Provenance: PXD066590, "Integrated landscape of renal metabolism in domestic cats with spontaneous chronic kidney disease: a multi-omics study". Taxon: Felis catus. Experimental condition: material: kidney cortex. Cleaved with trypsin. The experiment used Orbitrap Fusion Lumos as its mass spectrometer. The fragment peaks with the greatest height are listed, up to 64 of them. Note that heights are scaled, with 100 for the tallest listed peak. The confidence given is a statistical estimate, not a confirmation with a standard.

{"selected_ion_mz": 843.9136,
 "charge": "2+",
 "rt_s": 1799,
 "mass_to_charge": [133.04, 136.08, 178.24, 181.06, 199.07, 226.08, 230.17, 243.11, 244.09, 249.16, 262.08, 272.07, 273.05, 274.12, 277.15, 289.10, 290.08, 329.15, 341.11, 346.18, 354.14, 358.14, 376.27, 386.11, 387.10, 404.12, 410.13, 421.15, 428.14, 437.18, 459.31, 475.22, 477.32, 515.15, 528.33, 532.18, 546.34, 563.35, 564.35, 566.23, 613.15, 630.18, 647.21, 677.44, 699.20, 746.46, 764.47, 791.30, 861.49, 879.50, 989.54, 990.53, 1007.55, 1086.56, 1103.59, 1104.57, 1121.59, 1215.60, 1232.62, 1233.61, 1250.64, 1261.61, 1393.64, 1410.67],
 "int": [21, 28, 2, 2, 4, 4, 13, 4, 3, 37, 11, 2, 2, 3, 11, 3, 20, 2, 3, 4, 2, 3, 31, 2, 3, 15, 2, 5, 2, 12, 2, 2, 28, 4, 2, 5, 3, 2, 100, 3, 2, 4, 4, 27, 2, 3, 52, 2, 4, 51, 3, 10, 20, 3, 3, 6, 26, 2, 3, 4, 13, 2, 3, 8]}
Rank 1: YIC[+57.0215]ENQDSISTK[+229.1629] (prob. 0.99)
PTMs: carbamidomethylation on C3 and a TMT 6/10/11-plex tag on K12
Formula: C68[13C]4H116N17[15N]O26S
Precursor error: -0.4 ppm
Cleavages seen: 10 of 11
Residues the ladder does not order: Y1-I2
Explained peaks:
376.27: y1+ +K[+229.1629]
477.32: y2+ +T
564.35: y3+ +S
677.44: y4+ +I
764.47: y5+ +S
879.50: y6+ +D
1007.55: y7+ +Q
1121.59: y8+ +N
1250.64: y9+ +E
1410.67: y10+ +C[+57.0215]
277.15: b2+ +YI
437.18: b3+ +C[+57.0215]
566.23: b4+ +E
459.31: y2-H2O+
546.34: y3-H2O+
746.46: y5-H2O+
861.49: y6-H2O+
989.54: y7-H2O+
990.53: y7-NH3+
1103.59: y8-H2O+
1104.57: y8-NH3+
1232.62: y9-H2O+
1233.61: y9-NH3+
1393.64: y10-NH3+
791.30: b6-NH3+
249.16: a2+
226.08: internal EN-H2O
243.11: internal NQ
244.09: internal EN
262.08: internal C[+57.0215]E-CO
272.07: internal C[+57.0215]E-H2O
274.12: internal IC[+57.0215]
290.08: internal C[+57.0215]E
358.14: internal NQD
386.11: internal C[+57.0215]EN-H2O
404.12: internal C[+57.0215]EN
532.18: internal C[+57.0215]ENQ
133.04: imm(C(cam))
136.08: imm(Y)
230.17: whole tag